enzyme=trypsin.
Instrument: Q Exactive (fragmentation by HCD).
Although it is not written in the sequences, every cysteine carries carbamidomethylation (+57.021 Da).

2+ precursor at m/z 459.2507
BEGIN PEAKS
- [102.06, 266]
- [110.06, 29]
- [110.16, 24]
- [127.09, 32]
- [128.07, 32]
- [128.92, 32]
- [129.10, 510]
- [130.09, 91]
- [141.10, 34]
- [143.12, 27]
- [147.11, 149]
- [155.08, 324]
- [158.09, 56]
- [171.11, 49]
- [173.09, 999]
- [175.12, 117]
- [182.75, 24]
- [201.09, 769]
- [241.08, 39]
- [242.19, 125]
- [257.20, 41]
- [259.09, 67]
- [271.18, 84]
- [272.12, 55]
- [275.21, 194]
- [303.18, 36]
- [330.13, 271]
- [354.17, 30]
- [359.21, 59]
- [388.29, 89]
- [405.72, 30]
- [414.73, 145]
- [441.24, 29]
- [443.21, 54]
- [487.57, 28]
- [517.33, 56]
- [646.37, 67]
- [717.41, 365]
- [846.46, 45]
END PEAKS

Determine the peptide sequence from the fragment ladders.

Charge 2+ and m/z 459.2507 put the neutral mass of the precursor at 916.487 Da.

We read the y series from the C-terminus, starting from water plus a proton (19.018):
y1 147.11: +128.09 = K
y2 275.21: +128.10 = K
y3 388.29: +113.08 = L/I
y4 517.33: +129.04 = E
y5 646.37: +129.04 = E
y6 717.41: +71.04 = A
y7 846.46: +129.05 = E
From the last y ion to the whole peptide (MH+): 71.03 = A

b ions read from the N-terminal end; the starting point is a proton (1.007):
b2 201.09: +200.08 = a gap consistent with A + E
b3 272.12: +71.03 = A

Matched to AEAEELKK, 916.487 Da calc. The mass differences alone cannot distinguish L from I.

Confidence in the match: near certain, 99%
Peak annotations:
- 173.09: a(2)
- 201.09: b(2)
- 129.10: y(1)-H2O
- 717.41: y(6)
- 330.13: internal-EAE
- 102.06: immonium E
- 275.21: y(2)
- 147.11: y(1)
- 414.73: y(7)-H2O²⁺
- 242.19: internal-LK
- 130.09: y(1)-NH3
- 388.29: y(3)
- 646.37: y(5)
- 259.09: internal-EE
- 359.21: y(6)²⁺
- 517.33: y(4)
- 272.12: b(3)
- 443.21: internal-AEEL
- 846.46: y(7)
- 257.20: y(2)-H2O
- 241.08: internal-EE-H2O